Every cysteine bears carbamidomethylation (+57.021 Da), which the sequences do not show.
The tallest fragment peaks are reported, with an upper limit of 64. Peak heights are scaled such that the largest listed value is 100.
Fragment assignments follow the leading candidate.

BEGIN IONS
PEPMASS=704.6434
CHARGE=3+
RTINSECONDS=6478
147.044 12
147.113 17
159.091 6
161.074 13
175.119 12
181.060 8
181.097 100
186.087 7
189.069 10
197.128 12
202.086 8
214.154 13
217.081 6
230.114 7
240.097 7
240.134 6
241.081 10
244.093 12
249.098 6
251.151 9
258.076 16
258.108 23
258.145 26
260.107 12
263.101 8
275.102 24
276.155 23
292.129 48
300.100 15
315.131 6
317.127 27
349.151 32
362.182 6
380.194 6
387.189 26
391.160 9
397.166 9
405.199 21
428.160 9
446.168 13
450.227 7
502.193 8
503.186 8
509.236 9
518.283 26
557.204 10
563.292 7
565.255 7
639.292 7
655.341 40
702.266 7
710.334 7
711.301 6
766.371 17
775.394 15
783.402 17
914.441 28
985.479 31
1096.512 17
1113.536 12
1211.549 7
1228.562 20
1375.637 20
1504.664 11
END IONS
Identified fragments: 147.113 y1, 276.155 y2, 405.199 y3, 518.283 y4, 655.341 y5, 783.402 y6, 914.441 y7, 985.479 y8, 1113.536 y9, 1228.562 y10, 1375.637 y11, 1504.664 y12, 292.129 b2, 349.151 b3, 258.145 y2-H2O, 387.189 y3-H2O, 766.371 y6-NH3, 1096.512 y9-NH3, 275.102 b2-NH3, 161.074 GM-CO internal, 186.087 QG internal, 189.069 GM internal, 230.114 QE-CO internal, 240.097 QE-H2O internal, 244.093 DQ internal, 251.151 HL internal, 258.108 QE internal, 260.107 MQ internal, 263.101 FD internal, 315.131 DQA internal, 317.127 QGM internal, 362.182 HLE-H2O internal, 380.194 HLE internal, 391.160 FDQ internal, 397.166 MQH internal, 446.168 GMQE internal, 509.236 HLEE internal
Peptide: YQGMQEFDQAMQHLEEK
Assignment confidence: 0.99
Formula: C90H134N24O31S2 | Theoretical neutral mass: 2110.9088 Da | Cleavages seen: 14 of 16 | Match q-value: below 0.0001 | Source protein: 1,4-alpha-glucan-branching enzyme 1, chloroplastic/amyloplastic (LOC100785968, I1NAK8) | Protein positions: 723-739

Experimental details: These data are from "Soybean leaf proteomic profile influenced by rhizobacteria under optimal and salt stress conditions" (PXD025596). organism=Glycine max. Leaf protein extracted with a plant total protein kit after methanol/acetone washes, tryptic digestion, shotgun LC-MS/MS on Orbitrap, Mascot search against soybean RefSeq. The sample: material: leaf; setting: growth chamber, vermiculite; time: 28 days after planting. Proteolysis: trypsin. MS instrument: Q Exactive HF.